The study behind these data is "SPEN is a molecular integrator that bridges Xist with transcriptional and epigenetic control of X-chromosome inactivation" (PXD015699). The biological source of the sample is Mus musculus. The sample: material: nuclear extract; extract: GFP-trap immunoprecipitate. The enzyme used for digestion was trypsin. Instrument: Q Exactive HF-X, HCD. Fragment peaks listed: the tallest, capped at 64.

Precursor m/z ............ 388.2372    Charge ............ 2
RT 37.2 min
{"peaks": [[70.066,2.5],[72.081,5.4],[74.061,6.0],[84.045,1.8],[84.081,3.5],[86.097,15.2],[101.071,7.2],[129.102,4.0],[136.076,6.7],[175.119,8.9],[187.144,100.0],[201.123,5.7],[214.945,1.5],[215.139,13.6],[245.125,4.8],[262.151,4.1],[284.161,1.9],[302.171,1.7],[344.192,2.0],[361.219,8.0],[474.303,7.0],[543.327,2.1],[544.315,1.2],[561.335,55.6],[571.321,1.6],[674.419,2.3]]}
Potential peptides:
1. TLSLVSR - 0.99
Precursor error: -0.1 ppm; Explained intensity: 89%; Bonds covered: 6 of 6; Protein match: Cleavage and polyadenylation specificity factor subunit 1 (Cpsf1, Q9EPU4); Species: Mus musculus; Observed mass: 774.460 Da
Fragment ions: Imm-V = 72.081, a1 = 74.061, Imm-L/I = 86.097, y1 = 175.119, a2 = 187.144, internal LS = 201.123, b2 = 215.139, y2-NH3 = 245.125, y2 = 262.151, b3-H2O = 284.161, b3 = 302.171, y3-NH3 = 344.192, y3 = 361.219, y4 = 474.303, y5-H2O = 543.327, y5 = 561.335, y6 = 674.419